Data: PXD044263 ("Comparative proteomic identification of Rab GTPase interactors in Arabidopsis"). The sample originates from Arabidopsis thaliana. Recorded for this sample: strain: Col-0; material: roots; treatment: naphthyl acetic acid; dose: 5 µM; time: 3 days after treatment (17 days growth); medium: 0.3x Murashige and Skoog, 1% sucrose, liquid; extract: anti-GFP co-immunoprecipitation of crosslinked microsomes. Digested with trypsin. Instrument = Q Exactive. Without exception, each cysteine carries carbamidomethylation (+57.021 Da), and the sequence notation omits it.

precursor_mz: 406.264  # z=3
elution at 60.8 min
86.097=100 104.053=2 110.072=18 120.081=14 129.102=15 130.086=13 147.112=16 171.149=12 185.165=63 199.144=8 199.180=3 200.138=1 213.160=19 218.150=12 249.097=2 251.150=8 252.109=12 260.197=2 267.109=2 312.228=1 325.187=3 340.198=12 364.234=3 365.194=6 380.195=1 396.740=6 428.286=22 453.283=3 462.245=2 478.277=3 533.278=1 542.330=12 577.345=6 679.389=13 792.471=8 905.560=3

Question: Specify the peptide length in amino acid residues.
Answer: Peptide length = 11 residues.

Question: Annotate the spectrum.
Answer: 86.097 (L/I immonium) | 110.072 (H immonium) | 129.102 (y1-H2O+) | 130.086 (y1-NH3+) | 147.112 (y1+) | 171.149 (internal-VV-CO) | 185.165 (a2+) | 199.144 (internal-VV) | 200.138 (y2-H2O+) | 213.160 (b2+) | 218.150 (y2+) | 251.150 (internal-LH) | 252.109 (internal-HN) | 312.228 (b3+) | 325.187 (internal-NPL) | 340.198 (y6++) | 364.234 (internal-LLH) | 365.194 (internal-LHN) | 396.740 (y7++) | 428.286 (y4+) | 453.283 (y8++) | 462.245 (internal-LHNP) | 478.277 (internal-LLHN) | 542.330 (y5+) | 679.389 (y6+) | 792.471 (y7+) | 905.560 (y8+)

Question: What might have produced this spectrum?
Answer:
1) LVVLLHNPLAK [secure, 99%]

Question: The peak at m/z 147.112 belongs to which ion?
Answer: m/z 147.112 is labelled y1+, which refers to the last residue (K), charge 1+.